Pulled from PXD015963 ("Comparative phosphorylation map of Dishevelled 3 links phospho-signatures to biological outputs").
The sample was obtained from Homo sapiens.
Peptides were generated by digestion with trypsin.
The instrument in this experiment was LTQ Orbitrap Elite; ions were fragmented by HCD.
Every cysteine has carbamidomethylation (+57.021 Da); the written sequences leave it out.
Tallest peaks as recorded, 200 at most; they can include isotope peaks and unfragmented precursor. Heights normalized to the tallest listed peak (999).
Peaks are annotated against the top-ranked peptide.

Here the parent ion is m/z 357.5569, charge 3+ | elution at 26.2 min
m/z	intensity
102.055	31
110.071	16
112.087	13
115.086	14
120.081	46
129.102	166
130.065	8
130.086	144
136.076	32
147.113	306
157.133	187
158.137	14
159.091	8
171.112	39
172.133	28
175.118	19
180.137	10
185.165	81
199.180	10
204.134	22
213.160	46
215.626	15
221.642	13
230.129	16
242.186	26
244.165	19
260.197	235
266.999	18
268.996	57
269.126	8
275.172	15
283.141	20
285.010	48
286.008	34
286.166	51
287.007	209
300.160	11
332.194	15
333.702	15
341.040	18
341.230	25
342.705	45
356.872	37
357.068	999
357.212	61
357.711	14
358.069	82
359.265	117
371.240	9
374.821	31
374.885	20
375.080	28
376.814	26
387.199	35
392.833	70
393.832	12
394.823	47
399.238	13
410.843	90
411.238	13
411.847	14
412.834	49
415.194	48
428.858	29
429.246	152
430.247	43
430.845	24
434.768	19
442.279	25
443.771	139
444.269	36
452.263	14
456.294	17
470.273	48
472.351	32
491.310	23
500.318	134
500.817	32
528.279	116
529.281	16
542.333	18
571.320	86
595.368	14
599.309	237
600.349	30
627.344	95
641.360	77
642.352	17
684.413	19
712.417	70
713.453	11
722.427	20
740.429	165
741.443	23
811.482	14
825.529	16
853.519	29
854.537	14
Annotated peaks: y(1) +K at 147.11, y(2) +L at 260.20, y(3) +V at 359.27, y(3)²⁺ at 180.14, y(4) +I at 472.35, y(7)²⁺ +REE at 443.77, y(8)²⁺ +I at 500.32, b(3) +AIR at 341.23, b(4) +E at 470.27, b(5) +E at 599.31, b(5)²⁺ at 300.16, y(1)-H2O at 129.10, y(1)-NH3 at 130.09, y(2)-H2O at 242.19, y(6)-H2O at 712.42, y(7)-H2O²⁺ at 434.77, y(8)-H2O²⁺ at 491.31, b(4)-H2O at 452.26, a(2) at 157.13, a(4) at 442.28, a(5) at 571.32, int. IRE at 399.24, int. REE at 415.19, int. IREE at 528.28, imm E at 102.06, imm R-NH3 at 112.09, a(2) 13C at 158.14, y(7)²⁺ 13C at 444.27, y(8)²⁺ 13C at 500.82, int. IREE 13C at 529.28
What it could be:
- AIREEIVLK (confidence 99%)
Modifications: none
Chemical formula: C48H87N13O14
Error: -0.6 ppm
Intensity explained: 41%
Backbone bonds with an ion: 8 of 8
Neutral mass: 1069.649 Da
Residues whose order the peaks leave open: none